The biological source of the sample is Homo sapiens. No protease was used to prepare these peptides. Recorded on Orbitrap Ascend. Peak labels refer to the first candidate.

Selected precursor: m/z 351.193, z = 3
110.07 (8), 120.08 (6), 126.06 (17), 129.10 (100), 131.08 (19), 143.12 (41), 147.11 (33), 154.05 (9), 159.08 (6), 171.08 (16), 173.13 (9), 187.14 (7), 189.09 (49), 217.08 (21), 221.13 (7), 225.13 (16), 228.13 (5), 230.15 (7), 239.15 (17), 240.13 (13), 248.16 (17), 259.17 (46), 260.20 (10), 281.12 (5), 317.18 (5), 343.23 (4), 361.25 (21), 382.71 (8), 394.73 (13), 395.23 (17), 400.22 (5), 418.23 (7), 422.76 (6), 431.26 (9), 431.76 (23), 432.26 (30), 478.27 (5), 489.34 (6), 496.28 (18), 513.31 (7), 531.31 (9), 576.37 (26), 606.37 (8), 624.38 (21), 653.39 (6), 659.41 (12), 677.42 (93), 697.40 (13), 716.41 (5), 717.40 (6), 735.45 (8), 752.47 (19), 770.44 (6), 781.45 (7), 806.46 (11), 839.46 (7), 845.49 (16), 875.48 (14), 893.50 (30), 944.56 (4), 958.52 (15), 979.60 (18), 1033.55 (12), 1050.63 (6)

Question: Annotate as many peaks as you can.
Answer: y1 +K 147.11 | y2 +L 260.20 | y3 +T 361.25 | y4 +K 489.34 | y5 +S 576.37 | y6 +T 677.42 | y7 +E 806.46 | y8 +S 893.50 | b2 +GT 159.08 | y1-H2O 129.10 | y3-H2O 343.23 | y6-H2O 659.41 | y7-H2O(2+) 394.73 | y8-H2O 875.48 | a2 131.08 | internal TSK 317.18 | internal TSKT 418.23

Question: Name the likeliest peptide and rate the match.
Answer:
1. GTSETSKTLK | 99%